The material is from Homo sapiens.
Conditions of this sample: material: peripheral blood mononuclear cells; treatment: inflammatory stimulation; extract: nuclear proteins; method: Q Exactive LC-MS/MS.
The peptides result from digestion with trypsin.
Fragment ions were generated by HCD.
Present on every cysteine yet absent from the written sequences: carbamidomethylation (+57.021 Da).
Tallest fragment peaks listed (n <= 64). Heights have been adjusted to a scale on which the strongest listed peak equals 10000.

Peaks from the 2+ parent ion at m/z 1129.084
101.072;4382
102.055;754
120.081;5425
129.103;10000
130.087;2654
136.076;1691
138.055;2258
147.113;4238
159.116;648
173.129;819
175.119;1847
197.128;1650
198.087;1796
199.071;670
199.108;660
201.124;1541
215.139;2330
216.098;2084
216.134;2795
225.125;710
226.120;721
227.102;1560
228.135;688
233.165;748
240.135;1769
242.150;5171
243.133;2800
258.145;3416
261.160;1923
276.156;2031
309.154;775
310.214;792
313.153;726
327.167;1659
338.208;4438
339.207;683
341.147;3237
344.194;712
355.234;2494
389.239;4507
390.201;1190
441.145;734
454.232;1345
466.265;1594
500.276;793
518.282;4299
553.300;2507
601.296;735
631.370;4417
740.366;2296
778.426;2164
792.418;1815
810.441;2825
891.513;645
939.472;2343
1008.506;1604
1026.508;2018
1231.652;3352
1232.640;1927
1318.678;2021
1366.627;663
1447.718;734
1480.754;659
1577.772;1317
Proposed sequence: [Gln->pyro-Glu]-QLLQSKEESPENLFLELEK
Reliability: confident
PTMs: cyclisation to pyroglutamate on the N-terminus
Chemical formula: C101H161N23O35
Intensity explained: 85%
Bonds covered: 14 of 18
From protein: Protein virilizer homolog (VIRMA, Q69YN4)
Location: 1440-1458
Assigned peaks: 147.113: y1, 276.156: y2, 389.239: y3, 518.282: y4, 631.370: y5, 778.426: y6, 891.513: y7, 1231.652: y10, 1318.678: y11, 1447.718: y12, 225.125: b2, 338.208: b3, 466.265: b4, 553.300: b5, 810.441: b7, 939.472: b8, 1026.508: b9, 1366.627: b12, 740.366: b13 2+, 129.103: y1-H2O, 130.087: y1-NH3, 258.145: y2-H2O, 500.276: y4-H2O, 792.418: b7-H2O, 1008.506: b9-H2O, 197.128: a2, 310.214: a3, 198.087: internal QS-H2O, 199.108: internal PE-CO, 215.139: internal LE-CO, 216.098: internal QS, 216.134: internal SK, 227.102: internal PE, 228.135: internal NL, 233.165: internal LF-CO, 242.150: internal LQ, 243.133: internal LE, 261.160: internal LF, 341.147: internal PEN, 344.194: internal QSK, 355.234: internal LLQ, 390.201: internal FLE, 454.232: internal PENL, 601.296: internal PENLF, 101.072: immonium Q, 102.055: immonium E, 120.081: immonium F